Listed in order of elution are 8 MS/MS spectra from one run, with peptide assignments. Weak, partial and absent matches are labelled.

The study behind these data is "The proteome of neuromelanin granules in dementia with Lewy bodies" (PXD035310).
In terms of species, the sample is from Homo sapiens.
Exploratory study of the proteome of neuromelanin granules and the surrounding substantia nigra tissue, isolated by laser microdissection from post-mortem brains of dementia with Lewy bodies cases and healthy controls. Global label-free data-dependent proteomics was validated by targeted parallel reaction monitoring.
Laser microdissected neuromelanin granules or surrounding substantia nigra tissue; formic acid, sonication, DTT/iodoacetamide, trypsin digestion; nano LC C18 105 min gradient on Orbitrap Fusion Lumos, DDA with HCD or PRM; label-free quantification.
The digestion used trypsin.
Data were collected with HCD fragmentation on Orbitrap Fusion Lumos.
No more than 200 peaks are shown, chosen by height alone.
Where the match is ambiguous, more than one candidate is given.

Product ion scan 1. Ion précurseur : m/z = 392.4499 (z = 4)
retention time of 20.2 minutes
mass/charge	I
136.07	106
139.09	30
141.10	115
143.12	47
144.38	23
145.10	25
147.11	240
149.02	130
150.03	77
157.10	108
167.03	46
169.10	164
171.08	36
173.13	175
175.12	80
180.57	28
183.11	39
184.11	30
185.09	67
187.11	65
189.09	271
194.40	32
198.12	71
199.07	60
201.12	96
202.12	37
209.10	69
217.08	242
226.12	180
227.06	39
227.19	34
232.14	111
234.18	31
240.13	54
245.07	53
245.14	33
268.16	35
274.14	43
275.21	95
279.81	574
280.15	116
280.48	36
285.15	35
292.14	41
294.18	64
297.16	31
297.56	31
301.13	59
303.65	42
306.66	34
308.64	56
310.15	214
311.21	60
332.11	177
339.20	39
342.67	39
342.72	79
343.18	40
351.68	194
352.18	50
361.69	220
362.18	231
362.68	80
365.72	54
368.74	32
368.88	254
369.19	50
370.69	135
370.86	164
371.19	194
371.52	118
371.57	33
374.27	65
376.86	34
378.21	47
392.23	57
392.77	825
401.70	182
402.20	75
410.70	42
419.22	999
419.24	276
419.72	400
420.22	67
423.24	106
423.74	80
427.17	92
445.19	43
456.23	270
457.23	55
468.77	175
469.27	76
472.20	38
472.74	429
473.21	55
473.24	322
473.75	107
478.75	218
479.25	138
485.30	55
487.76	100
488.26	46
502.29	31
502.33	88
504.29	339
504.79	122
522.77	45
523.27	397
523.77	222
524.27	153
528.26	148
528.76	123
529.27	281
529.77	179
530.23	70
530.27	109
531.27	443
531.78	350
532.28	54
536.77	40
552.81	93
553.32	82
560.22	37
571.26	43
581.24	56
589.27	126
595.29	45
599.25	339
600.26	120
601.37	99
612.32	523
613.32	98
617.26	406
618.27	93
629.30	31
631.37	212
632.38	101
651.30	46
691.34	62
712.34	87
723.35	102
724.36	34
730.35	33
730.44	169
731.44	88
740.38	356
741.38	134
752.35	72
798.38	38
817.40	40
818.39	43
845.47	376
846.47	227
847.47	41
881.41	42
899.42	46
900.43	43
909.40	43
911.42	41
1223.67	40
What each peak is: 175.12 is y(1) | 232.14 is y(2) | 369.19 is y(3) | 456.23 is y(4) | 612.32 is y(5) | 306.66 is y(5)++ | 740.38 is y(6) | 370.69 is y(6)++ | 419.22 is y(7)++ | 279.81 is y(7)+++ | 310.15 is b(3) | 473.21 is b(4) | 530.23 is b(5) | 617.26 is b(6) | 730.35 is b(7) | 595.29 is y(5)-NH3 | 723.35 is y(6)-NH3 | 361.69 is y(6)-H2O++ | 362.18 is y(6)-NH3++ | 410.70 is y(7)-NH3++ | 292.14 is b(3)-H2O | 599.25 is b(6)-H2O | 712.34 is b(7)-H2O | 145.10 is a(2) | 589.27 is a(6) | 339.20 is LPQ internal | 136.07 is imm. Y | 280.15 is y(7)+++ isotope | 280.48 is y(7)+++ 2nd isotope | 362.68 is y(6)-NH3++ isotope | 419.72 is y(7)++ isotope | 420.22 is y(7)++ 2nd isotope | 457.23 is y(4) isotope | 600.26 is b(6)-H2O isotope | 613.32 is y(5) isotope | 618.27 is b(6) isotope | 724.36 is y(6)-NH3 isotope | 741.38 is y(6) isotope
Plausible peptides:
* TAHYGSLPQK[+27.9949]SHGR (high)

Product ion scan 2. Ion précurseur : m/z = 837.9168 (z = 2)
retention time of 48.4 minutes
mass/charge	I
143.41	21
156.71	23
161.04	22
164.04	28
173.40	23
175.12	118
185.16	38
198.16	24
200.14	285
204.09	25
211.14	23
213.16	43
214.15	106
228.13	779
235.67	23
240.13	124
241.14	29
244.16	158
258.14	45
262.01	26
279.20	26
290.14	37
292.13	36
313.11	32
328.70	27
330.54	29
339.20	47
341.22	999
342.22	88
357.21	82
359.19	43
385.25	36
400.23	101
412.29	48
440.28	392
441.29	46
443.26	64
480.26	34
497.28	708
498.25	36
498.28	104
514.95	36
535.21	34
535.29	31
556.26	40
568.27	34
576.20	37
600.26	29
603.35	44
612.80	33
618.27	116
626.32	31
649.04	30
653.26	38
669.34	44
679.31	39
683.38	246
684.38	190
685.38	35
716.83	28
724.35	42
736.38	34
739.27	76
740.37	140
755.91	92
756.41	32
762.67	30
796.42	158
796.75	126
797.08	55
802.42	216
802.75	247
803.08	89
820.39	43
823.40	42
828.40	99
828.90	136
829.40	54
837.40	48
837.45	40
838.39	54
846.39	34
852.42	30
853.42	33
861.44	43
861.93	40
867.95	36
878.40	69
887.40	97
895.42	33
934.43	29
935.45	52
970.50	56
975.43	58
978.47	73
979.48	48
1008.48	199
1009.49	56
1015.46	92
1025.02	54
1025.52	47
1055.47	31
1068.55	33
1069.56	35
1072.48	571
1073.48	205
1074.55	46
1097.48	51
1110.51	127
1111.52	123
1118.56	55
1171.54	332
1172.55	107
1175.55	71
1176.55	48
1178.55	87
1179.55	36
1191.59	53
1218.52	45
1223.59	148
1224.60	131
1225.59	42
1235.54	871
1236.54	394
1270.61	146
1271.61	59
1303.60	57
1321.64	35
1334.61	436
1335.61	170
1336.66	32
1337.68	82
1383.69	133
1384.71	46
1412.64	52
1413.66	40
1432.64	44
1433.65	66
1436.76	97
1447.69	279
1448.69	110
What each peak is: 175.12 is y(1) | 400.23 is y(4) | 497.28 is y(5) | 626.32 is y(6) | 740.37 is y(7) | 887.40 is y(8) | 1015.46 is y(9) | 1072.48 is y(10) | 1235.54 is y(11) | 618.27 is y(11)++ | 1334.61 is y(12) | 1447.69 is y(13) | 724.35 is y(13)++ | 228.13 is b(2) | 341.22 is b(3) | 440.28 is b(4) | 603.35 is b(5) | 1178.55 is b(10) | 480.26 is y(5)-NH3 | 823.40 is y(8)-CH4SO | 1008.48 is y(10)-CH4SO | 1171.54 is y(11)-CH4SO | 1218.52 is y(11)-NH3 | 1270.61 is y(12)-CH4SO | 1383.69 is y(13)-CH4SO | 1412.64 is b(13)-NH3 | 200.14 is a(2) | 412.29 is a(4) | 828.90 is p-H2O++ | 185.16 is LV-CO internal | 213.16 is LV internal | 342.22 is b(3) isotope | 441.29 is b(4) isotope | 498.28 is y(5) isotope | 829.40 is p-H2O++ isotope | 1009.49 is y(10)-CH4SO isotope | 1073.48 is y(10) isotope | 1172.55 is y(11)-CH4SO isotope | 1179.55 is b(10) isotope | 1236.54 is y(11) isotope | 1271.61 is y(12)-CH4SO isotope | 1335.61 is y(12) isotope | 1384.71 is y(13)-CH4SO isotope | 1448.69 is y(13) isotope
Plausible peptides:
* [+57.0215]-VALVYGQM[+15.9949]NEPPGAR (moderate)

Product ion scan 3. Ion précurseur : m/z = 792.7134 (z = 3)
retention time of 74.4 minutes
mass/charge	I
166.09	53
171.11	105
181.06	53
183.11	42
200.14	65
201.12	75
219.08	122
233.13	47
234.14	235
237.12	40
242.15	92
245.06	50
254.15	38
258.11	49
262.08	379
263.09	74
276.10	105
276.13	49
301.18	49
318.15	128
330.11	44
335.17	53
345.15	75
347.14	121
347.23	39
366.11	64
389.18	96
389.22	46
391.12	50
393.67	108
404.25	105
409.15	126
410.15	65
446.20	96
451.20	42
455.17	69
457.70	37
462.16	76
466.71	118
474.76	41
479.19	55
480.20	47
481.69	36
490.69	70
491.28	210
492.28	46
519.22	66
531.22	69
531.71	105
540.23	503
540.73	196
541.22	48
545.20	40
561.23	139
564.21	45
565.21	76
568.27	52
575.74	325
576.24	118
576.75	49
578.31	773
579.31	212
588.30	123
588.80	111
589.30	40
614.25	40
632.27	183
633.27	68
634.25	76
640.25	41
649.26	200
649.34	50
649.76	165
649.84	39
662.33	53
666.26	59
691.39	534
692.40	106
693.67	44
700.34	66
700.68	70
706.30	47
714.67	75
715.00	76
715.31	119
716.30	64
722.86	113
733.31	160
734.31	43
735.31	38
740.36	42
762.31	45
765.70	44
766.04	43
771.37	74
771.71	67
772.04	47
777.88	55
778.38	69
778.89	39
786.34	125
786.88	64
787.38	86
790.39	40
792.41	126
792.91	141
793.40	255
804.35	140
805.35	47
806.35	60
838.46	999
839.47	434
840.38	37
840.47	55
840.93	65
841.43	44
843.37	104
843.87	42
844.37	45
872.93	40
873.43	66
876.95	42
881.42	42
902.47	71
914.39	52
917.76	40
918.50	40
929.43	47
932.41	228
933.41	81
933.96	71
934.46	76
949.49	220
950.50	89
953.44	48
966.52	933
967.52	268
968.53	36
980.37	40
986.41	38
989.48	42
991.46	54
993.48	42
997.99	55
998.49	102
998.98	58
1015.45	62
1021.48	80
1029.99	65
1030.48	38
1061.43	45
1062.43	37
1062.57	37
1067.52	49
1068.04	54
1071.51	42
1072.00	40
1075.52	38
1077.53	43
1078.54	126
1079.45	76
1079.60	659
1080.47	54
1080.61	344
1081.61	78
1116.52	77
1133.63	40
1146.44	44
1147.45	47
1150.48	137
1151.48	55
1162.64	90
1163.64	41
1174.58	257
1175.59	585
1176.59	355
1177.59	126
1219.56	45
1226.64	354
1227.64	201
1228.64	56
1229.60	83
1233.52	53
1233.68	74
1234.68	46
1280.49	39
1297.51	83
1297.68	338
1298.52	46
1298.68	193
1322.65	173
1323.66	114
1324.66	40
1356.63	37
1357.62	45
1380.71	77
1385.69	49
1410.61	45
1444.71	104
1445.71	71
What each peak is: 234.14 is y(2) | 347.23 is y(3) | 404.25 is y(4) | 491.28 is y(5) | 578.31 is y(6) | 691.39 is y(7) | 838.46 is y(8) | 966.52 is y(9) | 1079.60 is y(10) | 1444.71 is y(13) | 722.86 is y(13)++ | 786.88 is y(14)++ | 872.93 is y(16)++ | 1029.99 is y(19)++ | 171.11 is b(2) | 318.15 is b(3) | 446.20 is b(4) | 561.23 is b(5) | 632.27 is b(6) | 733.31 is b(7) | 804.35 is b(8) | 932.41 is b(9) | 1297.51 is b(12) | 1410.61 is b(13) | 949.49 is y(9)-NH3 | 474.76 is y(9)-H2O++ | 1062.57 is y(10)-NH3 | 777.88 is y(14)-H2O++ | 1021.48 is y(19)-NH3++ | 254.15 is b(3)-CH4SO | 568.27 is b(6)-CH4SO | 614.25 is b(6)-H2O | 715.31 is b(7)-H2O | 786.34 is b(8)-H2O | 914.39 is b(9)-H2O | 1233.52 is b(12)-CH4SO | 1280.49 is b(12)-NH3 | 771.37 is p-CH4SO+++ | 183.11 is IS-H2O internal | 201.12 is IS internal | 219.08 is AM[+15.9949] internal | 242.15 is LQ internal | 276.10 is M[+15.9949]Q internal | 276.13 is QF internal | 347.14 is AM[+15.9949]Q internal | 366.11 is MAM[+31.9898] internal | 389.22 is LQF internal | 391.12 is M[+15.9949]QD internal | 462.16 is AM[+15.9949]QD internal | 479.19 is MAM[+31.9898]L internal | 492.28 is y(5) isotope | 579.31 is y(6) isotope | 633.27 is b(6) isotope | 692.40 is y(7) isotope | 771.71 is p-CH4SO+++ isotope | 772.04 is p-CH4SO+++ 2nd isotope | 778.38 is y(14)-H2O++ isotope | 778.89 is y(14)-H2O++ 2nd isotope | 787.38 is y(14)++ isotope | 805.35 is b(8) isotope | 839.47 is y(8) isotope | 840.47 is y(8) 2nd isotope | 873.43 is y(16)++ isotope | 933.41 is b(9) isotope | 950.50 is y(9)-NH3 isotope | 967.52 is y(9) isotope | 968.53 is y(9) 2nd isotope | 1030.48 is y(19)++ isotope | 1080.61 is y(10) isotope | 1081.61 is y(10) 2nd isotope | 1298.52 is b(12) isotope | 1445.71 is y(13) isotope
Plausible peptides:
* VAM[+15.9949]QDATAQMAM[+31.9898]LQFISSGLSK (low)
* VAM[+15.9949]QDATAQM[+31.9898]AMLQFISSGLSK (low)
The site of the modification is ambiguous.

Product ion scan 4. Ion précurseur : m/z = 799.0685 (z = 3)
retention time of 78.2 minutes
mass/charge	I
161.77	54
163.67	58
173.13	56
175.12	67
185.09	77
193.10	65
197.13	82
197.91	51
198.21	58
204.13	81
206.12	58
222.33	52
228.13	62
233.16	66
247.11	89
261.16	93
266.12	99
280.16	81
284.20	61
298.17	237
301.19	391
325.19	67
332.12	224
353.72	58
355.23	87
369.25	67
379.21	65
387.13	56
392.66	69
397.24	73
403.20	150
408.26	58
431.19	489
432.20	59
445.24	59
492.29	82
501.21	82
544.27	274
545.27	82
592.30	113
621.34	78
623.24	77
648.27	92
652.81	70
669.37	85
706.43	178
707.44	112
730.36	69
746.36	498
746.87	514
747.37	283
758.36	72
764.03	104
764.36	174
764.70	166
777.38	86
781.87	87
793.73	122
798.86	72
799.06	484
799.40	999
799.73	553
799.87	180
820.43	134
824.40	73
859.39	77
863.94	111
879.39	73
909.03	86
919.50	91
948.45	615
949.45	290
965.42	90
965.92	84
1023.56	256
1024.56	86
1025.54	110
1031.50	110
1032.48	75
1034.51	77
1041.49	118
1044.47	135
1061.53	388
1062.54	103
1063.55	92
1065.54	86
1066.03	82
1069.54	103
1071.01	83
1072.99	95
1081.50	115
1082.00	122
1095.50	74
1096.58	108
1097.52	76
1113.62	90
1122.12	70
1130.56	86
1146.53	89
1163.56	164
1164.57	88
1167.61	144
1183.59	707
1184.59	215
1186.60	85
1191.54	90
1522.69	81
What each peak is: 669.37 is y(5) | 1069.54 is y(9) | 1065.54 is y(18)++ | 266.12 is b(2) | 379.21 is b(3) | 492.29 is b(4) | 621.34 is b(5) | 820.43 is b(7) | 919.50 is b(8) | 1163.56 is b(10) | 1031.50 is b(9)-NH3 | 1146.53 is b(10)-NH3 | 799.06 is p+++ | 799.40 is p+++ isotope | 799.73 is p+++ 2nd isotope | 1164.57 is b(10) isotope
Plausible peptides:
* HQILEQAVEDYAETVH[+57.0215]QLSK (very low)
* HQILEQAVEDYAETVHQLSK[+57.0215] (very low)
The site of the modification is ambiguous.

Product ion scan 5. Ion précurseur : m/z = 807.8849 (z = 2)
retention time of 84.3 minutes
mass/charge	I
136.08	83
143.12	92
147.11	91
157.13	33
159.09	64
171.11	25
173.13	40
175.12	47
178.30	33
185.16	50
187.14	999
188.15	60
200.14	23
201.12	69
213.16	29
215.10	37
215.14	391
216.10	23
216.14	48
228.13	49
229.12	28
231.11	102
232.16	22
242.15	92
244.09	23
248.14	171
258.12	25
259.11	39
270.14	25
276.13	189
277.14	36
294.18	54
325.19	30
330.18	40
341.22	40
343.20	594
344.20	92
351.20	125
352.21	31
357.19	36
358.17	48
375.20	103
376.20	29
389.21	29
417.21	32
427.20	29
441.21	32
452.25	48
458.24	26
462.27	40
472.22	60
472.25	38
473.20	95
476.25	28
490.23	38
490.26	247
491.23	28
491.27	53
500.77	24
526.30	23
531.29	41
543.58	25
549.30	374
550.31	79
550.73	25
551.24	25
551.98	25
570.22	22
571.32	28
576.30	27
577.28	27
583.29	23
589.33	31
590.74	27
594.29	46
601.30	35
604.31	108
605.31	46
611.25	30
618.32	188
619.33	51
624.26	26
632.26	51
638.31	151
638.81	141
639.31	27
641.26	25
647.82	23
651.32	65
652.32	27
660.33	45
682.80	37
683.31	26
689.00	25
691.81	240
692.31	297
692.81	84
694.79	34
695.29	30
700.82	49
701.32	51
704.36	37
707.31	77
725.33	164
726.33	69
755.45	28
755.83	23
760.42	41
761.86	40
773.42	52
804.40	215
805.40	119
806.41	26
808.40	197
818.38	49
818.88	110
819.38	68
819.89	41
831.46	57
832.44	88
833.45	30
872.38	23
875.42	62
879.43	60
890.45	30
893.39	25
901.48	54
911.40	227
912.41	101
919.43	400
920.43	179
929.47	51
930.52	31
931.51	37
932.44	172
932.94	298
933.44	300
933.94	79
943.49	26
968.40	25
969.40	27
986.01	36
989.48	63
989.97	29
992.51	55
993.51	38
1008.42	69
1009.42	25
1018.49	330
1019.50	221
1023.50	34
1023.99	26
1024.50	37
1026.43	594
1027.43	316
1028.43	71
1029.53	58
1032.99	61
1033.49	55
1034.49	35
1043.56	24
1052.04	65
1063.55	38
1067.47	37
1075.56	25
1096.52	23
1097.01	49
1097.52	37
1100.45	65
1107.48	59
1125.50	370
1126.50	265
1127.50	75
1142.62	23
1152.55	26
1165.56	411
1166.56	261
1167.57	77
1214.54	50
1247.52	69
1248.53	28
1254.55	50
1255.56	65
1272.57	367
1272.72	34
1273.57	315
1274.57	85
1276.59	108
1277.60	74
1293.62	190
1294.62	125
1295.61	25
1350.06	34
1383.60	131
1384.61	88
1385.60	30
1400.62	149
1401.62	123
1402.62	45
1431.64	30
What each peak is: 147.11 is y(1) | 294.18 is y(2) | 351.20 is y(3) | 452.25 is y(4) | 549.30 is y(5) | 911.40 is y(7) | 1026.43 is y(8) | 1125.50 is y(9) | 1272.57 is y(10) | 1400.62 is y(11) | 700.82 is y(11)++ | 215.14 is b(2) | 343.20 is b(3) | 490.26 is b(4) | 589.33 is b(5) | 704.36 is b(6) | 531.29 is y(5)-H2O | 893.39 is y(7)-H2O | 1008.42 is y(8)-H2O | 1107.48 is y(9)-H2O | 1254.55 is y(10)-H2O | 1383.60 is y(11)-NH3 | 691.81 is y(11)-H2O++ | 325.19 is b(3)-H2O | 472.25 is b(4)-H2O | 571.32 is b(5)-H2O | 187.14 is a(2) | 462.27 is a(4) | 215.10 is VD internal | 242.15 is IQ internal | 248.14 is QF-CO internal | 276.13 is QF internal | 375.20 is QFV internal | 389.21 is IQF internal | 490.23 is QFVD internal | 159.09 is imm. W | 188.15 is a(2) isotope | 216.14 is b(2) isotope | 277.14 is QF internal isotope | 344.20 is b(3) isotope | 352.21 is y(3) isotope | 376.20 is QFV internal isotope | 491.27 is b(4) isotope | 550.31 is y(5) isotope | 692.31 is y(11)-H2O++ isotope | 692.81 is y(11)-H2O++ 2nd isotope | 701.32 is y(11)++ isotope | 912.41 is y(7) isotope | 1009.42 is y(8)-H2O isotope | 1027.43 is y(8) isotope | 1028.43 is y(8) 2nd isotope | 1126.50 is y(9) isotope | 1127.50 is y(9) 2nd isotope | 1255.56 is y(10)-H2O isotope | 1273.57 is y(10) isotope | 1274.57 is y(10) 2nd isotope | 1384.61 is y(11)-NH3 isotope | 1385.60 is y(11)-NH3 2nd isotope | 1401.62 is y(11) isotope | 1402.62 is y(11) 2nd isotope
Plausible peptides:
* TIQFVDW[+15.9949]C[+57.0215]PTGFK (moderate)

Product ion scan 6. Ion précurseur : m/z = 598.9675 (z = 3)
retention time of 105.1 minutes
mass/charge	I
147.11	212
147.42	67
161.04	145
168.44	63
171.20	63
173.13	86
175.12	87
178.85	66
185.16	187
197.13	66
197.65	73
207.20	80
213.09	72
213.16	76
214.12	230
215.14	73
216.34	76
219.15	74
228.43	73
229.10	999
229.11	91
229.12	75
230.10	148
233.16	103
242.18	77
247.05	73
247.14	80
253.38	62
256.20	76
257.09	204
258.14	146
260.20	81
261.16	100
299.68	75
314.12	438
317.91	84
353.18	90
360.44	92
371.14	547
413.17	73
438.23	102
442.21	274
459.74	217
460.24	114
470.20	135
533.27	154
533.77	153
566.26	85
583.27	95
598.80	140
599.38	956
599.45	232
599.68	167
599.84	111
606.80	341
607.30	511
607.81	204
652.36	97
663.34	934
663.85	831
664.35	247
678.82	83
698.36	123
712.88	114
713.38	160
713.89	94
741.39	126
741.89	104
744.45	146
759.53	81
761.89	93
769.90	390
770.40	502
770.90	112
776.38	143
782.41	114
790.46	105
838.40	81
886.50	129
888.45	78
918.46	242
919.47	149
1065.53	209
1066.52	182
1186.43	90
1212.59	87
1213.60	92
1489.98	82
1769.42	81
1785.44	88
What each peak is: 147.11 is y(1) | 438.23 is y(3) | 918.46 is y(7) | 459.74 is y(7)++ | 1065.53 is y(8) | 533.27 is y(8)++ | 1212.59 is y(9) | 606.80 is y(9)++ | 663.34 is y(10)++ | 712.88 is y(11)++ | 741.39 is y(12)++ | 769.90 is y(13)++ | 257.09 is b(2) | 314.12 is b(3) | 371.14 is b(4) | 470.20 is b(5) | 258.14 is y(2)-NH3 | 229.10 is a(2) | 442.21 is a(5) | 185.16 is VI-CO internal | 197.13 is TL-H2O internal | 213.16 is VI internal | 214.12 is GGV internal | 215.14 is TL internal | 233.16 is IF-CO internal | 261.16 is IF internal | 230.10 is a(2) isotope | 460.24 is y(7)++ isotope | 533.77 is y(8)++ isotope | 607.30 is y(9)++ isotope | 607.81 is y(9)++ 2nd isotope | 663.85 is y(10)++ isotope | 664.35 is y(10)++ 2nd isotope | 713.38 is y(11)++ isotope | 713.89 is y(11)++ 2nd isotope | 741.89 is y(12)++ isotope | 770.40 is y(13)++ isotope | 770.90 is y(13)++ 2nd isotope | 919.47 is y(7) isotope | 1213.60 is y(9) isotope
Plausible peptides:
* C[+39.9949]IGGVIFFHETLYQK (moderate)

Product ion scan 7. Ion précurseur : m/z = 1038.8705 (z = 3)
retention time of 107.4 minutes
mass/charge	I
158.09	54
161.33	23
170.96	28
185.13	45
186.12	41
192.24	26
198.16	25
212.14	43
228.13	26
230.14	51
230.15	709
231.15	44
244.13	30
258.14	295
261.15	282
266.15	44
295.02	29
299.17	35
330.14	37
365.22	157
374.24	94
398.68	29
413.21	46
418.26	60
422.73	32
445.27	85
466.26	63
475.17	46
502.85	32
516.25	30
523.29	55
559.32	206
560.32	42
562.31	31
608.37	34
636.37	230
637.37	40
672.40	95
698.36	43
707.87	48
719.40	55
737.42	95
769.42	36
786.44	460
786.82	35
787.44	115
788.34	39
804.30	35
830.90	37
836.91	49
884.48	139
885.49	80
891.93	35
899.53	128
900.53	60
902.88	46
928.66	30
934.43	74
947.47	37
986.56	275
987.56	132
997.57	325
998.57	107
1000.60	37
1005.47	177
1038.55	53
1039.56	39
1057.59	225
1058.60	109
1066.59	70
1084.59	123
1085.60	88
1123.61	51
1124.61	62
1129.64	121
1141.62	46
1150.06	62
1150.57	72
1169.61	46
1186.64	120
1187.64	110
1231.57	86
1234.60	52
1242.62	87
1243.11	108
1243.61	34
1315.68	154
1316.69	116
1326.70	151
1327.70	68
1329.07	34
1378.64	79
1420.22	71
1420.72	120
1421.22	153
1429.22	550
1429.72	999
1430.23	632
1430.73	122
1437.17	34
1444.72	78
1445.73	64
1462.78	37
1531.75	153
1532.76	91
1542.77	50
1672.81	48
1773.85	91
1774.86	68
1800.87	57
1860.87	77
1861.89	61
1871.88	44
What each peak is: 261.15 is y(2) | 374.24 is y(3) | 445.27 is y(4) | 559.32 is y(5) | 672.40 is y(6) | 786.44 is y(7) | 899.53 is y(8) | 986.56 is y(9) | 1057.59 is y(10) | 1186.64 is y(11) | 1315.68 is y(12) | 1444.72 is y(13) | 1531.75 is y(14) | 1773.85 is y(17) | 1860.87 is y(18) | 1429.22 is y(28)++ | 258.14 is b(2) | 523.29 is b(5) | 1141.62 is b(11) | 244.13 is y(2)-NH3 | 769.42 is y(7)-NH3 | 1169.61 is y(11)-NH3 | 1420.22 is y(28)-H2O++ | 1123.61 is b(11)-H2O | 230.15 is a(2) | 185.13 is AI internal | 228.13 is IN internal | 266.15 is PPA internal | 299.17 is LNA internal | 330.14 is SGGQ internal | 365.22 is VPPA internal | 413.21 is NLNA internal | 466.26 is PPAVT internal | 475.17 is SEEE internal | 231.15 is a(2) isotope | 560.32 is y(5) isotope | 787.44 is y(7) isotope | 900.53 is y(8) isotope | 987.56 is y(9) isotope | 1058.60 is y(10) isotope | 1124.61 is b(11)-H2O isotope | 1187.64 is y(11) isotope | 1316.69 is y(12) isotope | 1420.72 is y(28)-H2O++ isotope | 1421.22 is y(28)-H2O++ 2nd isotope | 1429.72 is y(28)++ isotope | 1430.23 is y(28)++ 2nd isotope | 1430.73 is y(28)++ 3rd isotope | 1445.73 is y(13) isotope | 1532.76 is y(14) isotope | 1774.86 is y(17) isotope | 1861.89 is y(18) isotope
Plausible peptides:
* [+57.0215]-TVPPAVTGITFLSGGQSEEEASINLNAINK (low)

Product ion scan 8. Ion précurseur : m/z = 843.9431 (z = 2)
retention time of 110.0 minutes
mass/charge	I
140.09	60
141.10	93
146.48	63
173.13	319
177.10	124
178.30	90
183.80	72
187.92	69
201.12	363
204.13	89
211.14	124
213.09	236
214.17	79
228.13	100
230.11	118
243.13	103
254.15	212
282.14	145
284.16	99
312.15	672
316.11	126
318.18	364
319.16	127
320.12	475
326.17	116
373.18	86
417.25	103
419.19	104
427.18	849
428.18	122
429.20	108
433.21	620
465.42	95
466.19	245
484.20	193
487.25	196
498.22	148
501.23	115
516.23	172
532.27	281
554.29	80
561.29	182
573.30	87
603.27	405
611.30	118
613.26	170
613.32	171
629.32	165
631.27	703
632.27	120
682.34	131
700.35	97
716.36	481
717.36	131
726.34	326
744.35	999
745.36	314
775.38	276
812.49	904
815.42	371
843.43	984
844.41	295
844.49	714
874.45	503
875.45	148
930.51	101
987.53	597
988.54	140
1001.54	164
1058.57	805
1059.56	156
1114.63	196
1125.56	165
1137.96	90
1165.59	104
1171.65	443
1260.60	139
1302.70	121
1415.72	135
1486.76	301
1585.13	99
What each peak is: 319.16 is y(2) | 561.29 is y(4) | 775.38 is y(6) | 874.45 is y(7) | 987.53 is y(8) | 1058.57 is y(9) | 1171.65 is y(10) | 1415.72 is y(12) | 1486.76 is y(13) | 201.12 is b(2) | 516.23 is b(5) | 700.35 is b(7) | 254.15 is b(3)-H2O | 498.22 is b(5)-H2O | 611.30 is b(6)-H2O | 682.34 is b(7)-H2O | 173.13 is a(2) | 316.11 is ADE internal | 429.20 is LADE internal | 875.45 is y(7) isotope | 988.54 is y(8) isotope | 1059.56 is y(9) isotope
Plausible peptides:
* SLADELALVDVLED[+57.0215]K (low)
* SLADELALVDVLEDK[+57.0215] (very low)
The site of the modification is ambiguous.